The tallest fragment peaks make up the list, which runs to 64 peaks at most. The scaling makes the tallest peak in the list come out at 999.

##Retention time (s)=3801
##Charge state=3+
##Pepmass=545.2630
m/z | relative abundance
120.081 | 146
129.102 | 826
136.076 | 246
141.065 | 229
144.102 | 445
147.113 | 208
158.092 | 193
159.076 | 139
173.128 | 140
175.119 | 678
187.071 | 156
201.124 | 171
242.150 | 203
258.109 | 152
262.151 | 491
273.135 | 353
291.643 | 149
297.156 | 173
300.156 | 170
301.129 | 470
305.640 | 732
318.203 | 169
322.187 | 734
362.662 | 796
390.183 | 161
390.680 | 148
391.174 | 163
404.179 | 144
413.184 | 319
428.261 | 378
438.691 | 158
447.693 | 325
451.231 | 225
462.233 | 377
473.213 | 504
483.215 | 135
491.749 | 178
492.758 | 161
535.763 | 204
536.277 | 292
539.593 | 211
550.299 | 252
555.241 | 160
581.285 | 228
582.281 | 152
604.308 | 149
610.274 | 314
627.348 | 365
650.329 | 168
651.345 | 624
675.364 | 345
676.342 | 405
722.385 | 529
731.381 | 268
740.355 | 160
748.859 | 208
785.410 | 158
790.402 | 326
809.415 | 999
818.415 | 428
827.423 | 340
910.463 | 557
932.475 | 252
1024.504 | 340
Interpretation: HYTAHNTSATVEFR
Confidence in the match: 0.99
Modified residues: none; Elemental formula: C71H104N22O23; Theoretical neutral mass: 1632.7645 Da; Bonds covered: 12 of 13; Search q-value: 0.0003; Neutral mass: 1632.767 Da
Assignments: y1 +R = 175.119, y2 +F = 322.187, y3 +E = 451.231, y4 +V = 550.299, y5 +T = 651.345, y6 +A = 722.385, y7 +S = 809.415, y8 +T = 910.463, y9 +N = 1024.504, y10^2 +H = 581.285, y13^2 +YTA = 748.859, b2 +HY = 301.129, b4 +TA = 473.213, b5 +H = 610.274, b5^2 = 305.640, b6^2 +N = 362.662, b7^2 +T = 413.184, y1-NH3 = 158.092, b7-H2O^2 = 404.179, b8-H2O^2 = 447.693, b9-H2O^2 = 483.215, a2 = 273.135, a5 = 582.281, int(SA-H2O) = 141.065, int(SA) = 159.076, int(TV-CO) = 173.128, int(TV) = 201.124, imm F = 120.081, imm Y = 136.076

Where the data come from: Proteins were subjected to digestion with trypsin. Recorded with HCD fragmentation (instrument: Q Exactive).